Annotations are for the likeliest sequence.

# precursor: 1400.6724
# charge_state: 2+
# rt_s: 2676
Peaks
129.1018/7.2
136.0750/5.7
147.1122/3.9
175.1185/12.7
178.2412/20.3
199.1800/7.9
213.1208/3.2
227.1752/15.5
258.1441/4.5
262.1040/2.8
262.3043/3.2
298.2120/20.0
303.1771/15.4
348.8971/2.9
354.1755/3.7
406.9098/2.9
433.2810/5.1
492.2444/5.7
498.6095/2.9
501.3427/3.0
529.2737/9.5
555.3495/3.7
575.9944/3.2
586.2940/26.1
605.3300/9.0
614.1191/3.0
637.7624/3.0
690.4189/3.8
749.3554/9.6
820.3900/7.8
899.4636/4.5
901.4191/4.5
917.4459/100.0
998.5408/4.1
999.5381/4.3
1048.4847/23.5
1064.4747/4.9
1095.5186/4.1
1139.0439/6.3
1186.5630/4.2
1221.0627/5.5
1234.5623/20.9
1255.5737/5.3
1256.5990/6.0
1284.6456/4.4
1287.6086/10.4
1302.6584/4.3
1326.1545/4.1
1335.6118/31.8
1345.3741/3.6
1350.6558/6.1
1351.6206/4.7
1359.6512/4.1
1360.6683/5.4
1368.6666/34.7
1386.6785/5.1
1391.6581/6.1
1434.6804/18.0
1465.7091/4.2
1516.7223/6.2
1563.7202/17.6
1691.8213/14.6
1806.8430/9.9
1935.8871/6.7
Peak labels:
917.45 y8+
1368.67 precursor-CH4SO++
1335.61 y11+
586.29 y5+
1048.48 y9+
1234.56 y10+
298.21 b3+
1434.68 y12+
1563.72 y13+
227.18 b2+
303.18 y2+
1691.82 y14+
175.12 y1+
1806.84 y15+
749.36 y6+
529.27 y4+
605.33 b6+
199.18 a2+
820.39 y7+
1935.89 y16+
1391.66 precursor-H2O++
136.08 Imm-Y
258.14 internal KE
1302.66 b12-CH4SO+
1465.71 b13+
Proposed sequence: ILAYSGLM[Oxidation]EDKEVTWMPAYGPEQR
Estimated confidence: 0.99
Also possible: none
Formula: C125H190N30O39S2
Monoisotopic mass: 2799.3248 Da
Error: +1.9 ppm
Matched intensity: 70%
Bonds covered: 18 of 23
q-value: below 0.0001
Neutral mass: 2799.330 Da
Order taken from the database: Y4-G6, L7-M8, P21-E22

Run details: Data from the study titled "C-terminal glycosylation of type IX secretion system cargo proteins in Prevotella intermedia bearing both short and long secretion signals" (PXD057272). The biological source of the sample is Prevotella intermedia ATCC 25611 = DSM 20706. The study characterises C-terminal glycosylation and signal cleavage of type IX secretion system cargo proteins in Prevotella intermedia, which carry short or long C-terminal signal domains. Membrane and outer membrane vesicle fractions were partially deglycosylated, separated by SDS-PAGE into gel segments and analysed by LC-MS/MS; culture fluid proteins below 10 kDa were analysed to locate cleavage sites. Sample details: strain: ATCC 25611; medium: brain-heart infusion and tryptic soy broth with hemin, vitamin K and cysteine; time: 24 h growth. Digestion enzyme: trypsin. Mass spectrometer used: Orbitrap Fusion Lumos.